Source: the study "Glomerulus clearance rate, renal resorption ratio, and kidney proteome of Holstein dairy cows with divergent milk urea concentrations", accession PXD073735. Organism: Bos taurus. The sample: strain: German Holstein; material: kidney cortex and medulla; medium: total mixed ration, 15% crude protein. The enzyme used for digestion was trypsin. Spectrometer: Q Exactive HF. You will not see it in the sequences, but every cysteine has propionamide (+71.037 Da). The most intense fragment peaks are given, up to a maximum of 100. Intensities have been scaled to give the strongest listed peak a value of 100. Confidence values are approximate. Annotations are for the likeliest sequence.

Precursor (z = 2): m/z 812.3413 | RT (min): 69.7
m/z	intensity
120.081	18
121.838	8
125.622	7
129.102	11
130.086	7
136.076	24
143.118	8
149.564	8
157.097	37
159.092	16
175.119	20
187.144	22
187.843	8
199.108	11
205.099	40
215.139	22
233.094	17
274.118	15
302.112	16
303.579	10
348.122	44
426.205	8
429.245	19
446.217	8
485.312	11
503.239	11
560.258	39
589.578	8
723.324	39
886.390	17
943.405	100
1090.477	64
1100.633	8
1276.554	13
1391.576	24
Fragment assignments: immonium F at 120.081 | immonium Y at 136.076 | immonium W at 159.092 | y1+ at 175.119 | a2+ at 205.099 | b2+ at 233.094 | internal-DW-CO at 274.118 | internal-DW at 302.112 | b3+ at 348.122 | y3+ at 446.217 | y4+ at 503.239 | y5+ at 560.258 | y6+ at 723.324 | y7+ at 886.390 | y8+ at 943.405 | y9+ at 1090.477 | y10+ at 1276.554 | y11+ at 1391.576
Rank 1: TMDWFGYYGGPCR, 99%
Monoisotopic mass: 1622.6646 Da; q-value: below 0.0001; Protein match: 4-hydroxy-2-oxoglutarate aldolase, mitochondrial (HOGA1, Q0P5I5); Species: Bos taurus; Stretches of unproven order: T1-M2, P11-C12